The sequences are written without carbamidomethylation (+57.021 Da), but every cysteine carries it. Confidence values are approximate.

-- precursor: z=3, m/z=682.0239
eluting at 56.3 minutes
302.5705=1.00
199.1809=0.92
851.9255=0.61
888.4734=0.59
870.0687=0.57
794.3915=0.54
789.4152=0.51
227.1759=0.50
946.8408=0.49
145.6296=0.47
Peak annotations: 789.4152 (y7), 888.4734 (y8), 794.3915 (y14^2+)
Possible identities:
1) ITELLQDEDVVGNLRSDK (toss-up)
Observed mass: 2043.050 Da

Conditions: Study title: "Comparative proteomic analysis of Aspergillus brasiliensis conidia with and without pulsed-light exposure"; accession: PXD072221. Species sampled: Aspergillus brasiliensis CBS 101740. Proteins briefly migrated in SDS-PAGE, excised as a single band, cysteines alkylated, trypsin digested; label-free LC-MS/MS on a Q Exactive HF. Experimental condition: strain: CBS 101740; material: conidia; treatment: untreated control; dose: 0 J/cm2. The protein sample was treated with trypsin for digestion. The peptides were measured on Q Exactive HF.